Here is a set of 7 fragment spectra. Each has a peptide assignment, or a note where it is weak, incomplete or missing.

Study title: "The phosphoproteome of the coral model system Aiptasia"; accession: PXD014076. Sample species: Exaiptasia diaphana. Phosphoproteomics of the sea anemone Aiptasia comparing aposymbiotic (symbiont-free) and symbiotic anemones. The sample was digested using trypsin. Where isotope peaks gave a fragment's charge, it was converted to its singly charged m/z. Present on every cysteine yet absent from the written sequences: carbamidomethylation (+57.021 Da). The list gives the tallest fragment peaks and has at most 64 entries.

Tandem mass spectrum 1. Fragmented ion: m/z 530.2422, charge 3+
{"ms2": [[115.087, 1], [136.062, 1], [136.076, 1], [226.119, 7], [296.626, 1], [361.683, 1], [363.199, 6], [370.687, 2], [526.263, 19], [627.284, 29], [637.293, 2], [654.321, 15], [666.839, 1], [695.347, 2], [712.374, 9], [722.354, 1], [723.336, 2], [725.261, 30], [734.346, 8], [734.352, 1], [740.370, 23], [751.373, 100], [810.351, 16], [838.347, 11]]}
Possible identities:
#1 TGS(ph)RQDIPQYSTR - confident
Elemental formula: C62H102N21O26P; Share of listed intensity explained: 93%; Residues whose order the peaks leave open: T1-D6, S11-R13
What each peak is: 136.076 (Y immonium) | 226.119 (PQ internal) | 363.199 (y3) | 370.687 (b7-98^2) | 526.263 (y4) | 627.284 (b6-98) | 637.293 (y5-17) | 654.321 (y5) | 666.839 (y11-98^2) | 695.347 (y12-98^2) | 725.261 (b6) | 734.346 (y6-17) | 740.370 (b7-98) | 751.373 (y6) | 810.351 (a7) | 838.347 (b7)

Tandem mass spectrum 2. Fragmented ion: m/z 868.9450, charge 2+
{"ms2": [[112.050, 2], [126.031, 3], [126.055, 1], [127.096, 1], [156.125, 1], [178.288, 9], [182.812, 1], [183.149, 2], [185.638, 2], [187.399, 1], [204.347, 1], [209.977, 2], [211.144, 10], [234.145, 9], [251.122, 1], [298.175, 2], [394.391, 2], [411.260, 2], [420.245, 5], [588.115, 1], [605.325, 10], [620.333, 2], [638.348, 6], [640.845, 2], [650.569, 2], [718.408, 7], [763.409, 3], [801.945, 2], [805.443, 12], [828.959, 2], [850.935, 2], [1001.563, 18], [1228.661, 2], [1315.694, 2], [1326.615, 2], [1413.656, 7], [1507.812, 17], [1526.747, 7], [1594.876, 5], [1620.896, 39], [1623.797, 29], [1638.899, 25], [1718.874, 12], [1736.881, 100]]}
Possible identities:
#1 IPLSGTS(ph)PVSLGQSVSK - leaning
#2 IPLSGT(ph)SPVSLGQSVSK - doubtful
What each peak is, assuming the first: 183.149 (a2) | 211.144 (b2) | 234.145 (y2) | 298.175 (PLS internal) | 411.260 (b4) | 420.245 (y4) | 605.325 (y6) | 638.348 (b7-98) | 718.408 (y7) | 763.409 (y16-98^2) | 805.443 (y8) | 1001.563 (y10) | 1228.661 (y13-98) | 1315.694 (y14-98) | 1413.656 (y14) | 1526.747 (y15) | 1623.797 (y16) | 1736.881 (precursor)

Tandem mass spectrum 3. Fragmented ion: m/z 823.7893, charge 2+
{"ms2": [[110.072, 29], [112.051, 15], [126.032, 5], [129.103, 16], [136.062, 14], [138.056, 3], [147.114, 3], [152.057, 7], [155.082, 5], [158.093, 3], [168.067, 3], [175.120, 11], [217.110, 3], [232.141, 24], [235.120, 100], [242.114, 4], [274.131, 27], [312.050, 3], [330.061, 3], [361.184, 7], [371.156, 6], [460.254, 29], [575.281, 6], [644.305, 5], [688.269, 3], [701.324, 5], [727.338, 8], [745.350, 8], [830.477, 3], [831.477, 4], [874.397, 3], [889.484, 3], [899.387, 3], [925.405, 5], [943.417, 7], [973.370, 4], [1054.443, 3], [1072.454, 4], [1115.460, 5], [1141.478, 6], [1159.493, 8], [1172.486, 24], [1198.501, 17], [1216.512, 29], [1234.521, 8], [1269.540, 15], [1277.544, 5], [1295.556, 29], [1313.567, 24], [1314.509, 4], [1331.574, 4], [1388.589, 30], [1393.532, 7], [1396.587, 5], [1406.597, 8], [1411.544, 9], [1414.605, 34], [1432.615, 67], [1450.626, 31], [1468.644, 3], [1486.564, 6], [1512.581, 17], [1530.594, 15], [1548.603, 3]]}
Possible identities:
#1 HPGS(ph)ESETS(ph)DVEGR - tentative
#2 HPGSES(ph)ETS(ph)DVEGR - tentative
What each peak is, assuming the first: 110.072 (H immonium) | 158.093 (y1-17) | 175.120 (y1) | 217.110 (b2-18) | 232.141 (y2) | 235.120 (b2) | 274.131 (b3-18) | 361.184 (y3) | 460.254 (y4) | 575.281 (y5) | 644.305 (y6-98) | 745.350 (y7-98) | 874.397 (y8-98) | 1411.544 (y13-98)

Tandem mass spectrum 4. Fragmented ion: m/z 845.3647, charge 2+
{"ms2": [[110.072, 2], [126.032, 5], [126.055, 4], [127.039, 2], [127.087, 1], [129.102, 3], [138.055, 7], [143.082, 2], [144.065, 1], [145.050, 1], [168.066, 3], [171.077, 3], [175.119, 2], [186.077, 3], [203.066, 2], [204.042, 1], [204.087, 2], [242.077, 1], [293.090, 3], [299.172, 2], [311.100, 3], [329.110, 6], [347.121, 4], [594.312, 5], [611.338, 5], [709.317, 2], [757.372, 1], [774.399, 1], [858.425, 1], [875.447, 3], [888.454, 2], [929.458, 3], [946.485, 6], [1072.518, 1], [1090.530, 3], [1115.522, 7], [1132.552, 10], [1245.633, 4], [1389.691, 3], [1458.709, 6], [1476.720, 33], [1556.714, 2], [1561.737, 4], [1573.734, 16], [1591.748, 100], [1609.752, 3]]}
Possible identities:
#1 DSGSIGEATYPGRGS(ph)R - confident
Elemental formula: C65H105N22O29P; Share of listed intensity explained: 30%; Residues whose order the peaks leave open: D1-S2, G3-S4, I5-Y10, P11-S15
What each peak is: 175.119 (y1) | 203.066 (b2) | 242.077 (b3-18) | 329.110 (b4-18) | 347.121 (b4) | 611.338 (y6-98) | 709.317 (y6) | 774.399 (y7-98) | 875.447 (y8-98) | 946.485 (y9-98) | 1132.552 (y11-98) | 1245.633 (y12-98) | 1389.691 (y14-98) | 1476.720 (y15-98) | 1556.714 (y15-18)

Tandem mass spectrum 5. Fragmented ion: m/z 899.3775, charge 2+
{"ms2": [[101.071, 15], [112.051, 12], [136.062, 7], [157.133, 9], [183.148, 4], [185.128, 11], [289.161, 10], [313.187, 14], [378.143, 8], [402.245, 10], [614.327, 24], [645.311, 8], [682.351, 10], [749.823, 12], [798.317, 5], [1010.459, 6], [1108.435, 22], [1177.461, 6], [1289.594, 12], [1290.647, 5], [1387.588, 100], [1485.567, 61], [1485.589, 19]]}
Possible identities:
#1 ALQPIS(ph)PDDS(ph)PDLGGR - fairly confident
Elemental formula: C69H114N20O32P2; Share of listed intensity explained: 77%; Residues whose order the peaks leave open: A1-L2, P4-S6, P7-S10, P11-D12, G14-R16
What each peak is: 101.071 (Q immonium) | 157.133 (a2) | 185.128 (b2) | 289.161 (y3) | 313.187 (b3) | 378.143 (PIS(ph) internal) | 402.245 (y4) | 614.327 (y6) | 798.317 (y14-18^2) | 1010.459 (y10-98) | 1108.435 (y10) | 1177.461 (y11-98) | 1387.588 (y13-98) | 1485.567 (y13)

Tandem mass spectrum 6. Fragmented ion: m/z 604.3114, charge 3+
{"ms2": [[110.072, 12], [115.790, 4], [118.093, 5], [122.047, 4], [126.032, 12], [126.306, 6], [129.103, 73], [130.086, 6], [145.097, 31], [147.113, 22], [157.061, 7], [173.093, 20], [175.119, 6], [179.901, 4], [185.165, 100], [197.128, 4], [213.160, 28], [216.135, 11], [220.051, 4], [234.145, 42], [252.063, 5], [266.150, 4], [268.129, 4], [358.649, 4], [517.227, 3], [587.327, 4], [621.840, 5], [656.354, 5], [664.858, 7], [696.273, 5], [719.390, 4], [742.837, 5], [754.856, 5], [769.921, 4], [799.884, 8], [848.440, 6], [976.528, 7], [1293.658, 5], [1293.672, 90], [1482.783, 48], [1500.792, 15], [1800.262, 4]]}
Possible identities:
#1 IVTASS(ph)PVKEKEEVSK - leaning
#2 IVTAS(ph)SPVKEKEEVSK - doubtful
What each peak is, assuming the first: 129.103 (y1-18) | 130.086 (y1-17) | 147.113 (y1) | 185.165 (a2) | 213.160 (b2) | 216.135 (y2-18) | 234.145 (y2) | 664.858 (y12-98^2) | 719.390 (y6) | 799.884 (y14^2) | 848.440 (y7) | 976.528 (y8) | 1500.792 (y14-98)

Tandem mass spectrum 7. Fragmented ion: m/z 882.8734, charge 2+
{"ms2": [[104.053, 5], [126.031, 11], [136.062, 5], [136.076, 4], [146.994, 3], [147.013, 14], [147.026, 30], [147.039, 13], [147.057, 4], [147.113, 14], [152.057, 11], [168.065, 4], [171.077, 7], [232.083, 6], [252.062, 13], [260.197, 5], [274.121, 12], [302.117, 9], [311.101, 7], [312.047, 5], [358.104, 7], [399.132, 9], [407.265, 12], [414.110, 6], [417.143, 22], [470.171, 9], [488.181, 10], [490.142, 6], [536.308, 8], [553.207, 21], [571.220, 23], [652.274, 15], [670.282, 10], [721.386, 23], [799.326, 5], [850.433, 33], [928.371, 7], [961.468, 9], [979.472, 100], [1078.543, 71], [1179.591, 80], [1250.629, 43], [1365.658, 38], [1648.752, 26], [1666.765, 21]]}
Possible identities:
#1 S(ph)TMDATVEEGQEFIK - leaning
#2 ST(ph)MDATVEEGQEFIK - doubtful
What each peak is, assuming the first: 104.053 (M immonium) | 147.113 (y1) | 171.077 (b2-98) | 260.197 (y2) | 302.117 (b3-98) | 407.265 (y3) | 417.143 (b4-98) | 488.181 (b5-98) | 536.308 (y4) | 721.386 (y6) | 850.433 (y7) | 961.468 (y8-18) | 979.472 (y8) | 1078.543 (y9) | 1179.591 (y10) | 1250.629 (y11) | 1365.658 (y12)